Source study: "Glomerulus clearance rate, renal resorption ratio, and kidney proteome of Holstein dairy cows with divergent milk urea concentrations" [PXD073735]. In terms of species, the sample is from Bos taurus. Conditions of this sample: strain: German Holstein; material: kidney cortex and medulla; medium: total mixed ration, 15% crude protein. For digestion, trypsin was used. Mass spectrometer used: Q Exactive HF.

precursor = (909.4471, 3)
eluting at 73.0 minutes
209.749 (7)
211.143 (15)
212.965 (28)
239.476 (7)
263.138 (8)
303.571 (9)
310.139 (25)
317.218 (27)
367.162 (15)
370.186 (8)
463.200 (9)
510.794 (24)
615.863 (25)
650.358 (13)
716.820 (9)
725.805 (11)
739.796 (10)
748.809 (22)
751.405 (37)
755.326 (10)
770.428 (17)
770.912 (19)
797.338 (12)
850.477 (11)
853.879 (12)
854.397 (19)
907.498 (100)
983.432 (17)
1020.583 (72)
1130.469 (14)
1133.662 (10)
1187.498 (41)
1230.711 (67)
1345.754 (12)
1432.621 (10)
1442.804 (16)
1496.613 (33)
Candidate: SSWWAHVEM(ox)GPPDPILGVTEAFKR 99%
Mods: oxidation on M9
Theoretical neutral mass: 2725.3323 Da
Mass error: -4.7 ppm
Intensity explained: 81%
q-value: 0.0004
Precursor neutral mass: 2725.319 Da
Identified fragments:
209.749 (7) = unknown
211.143 (15) = internal-PI
212.965 (28) = unknown
239.476 (7) = unknown
263.138 (8) = unknown
303.571 (9) = unknown
310.139 (25) = internal-PPD
317.218 (27) = unknown
367.162 (15) = internal-GPPD
370.186 (8) = unknown
463.200 (9) = unknown
510.794 (24) = y9(2+)
615.863 (25) = y11(2+)
650.358 (13) = y5
716.820 (9) = unknown
725.805 (11) = unknown
739.796 (10) = unknown
748.809 (22) = b13(2+)
751.405 (37) = y6
755.326 (10) = b6
770.428 (17) = y14(2+)
770.912 (19) = unknown
797.338 (12) = b14(2+)
850.477 (11) = y7
853.879 (12) = b15(2+)
854.397 (19) = b7
907.498 (100) = y8
983.432 (17) = b8
1020.583 (72) = y9
1130.469 (14) = b9
1133.662 (10) = y10
1187.498 (41) = b10
1230.711 (67) = y11
1345.754 (12) = y12
1432.621 (10) = b13-64
1442.804 (16) = y13
1496.613 (33) = b13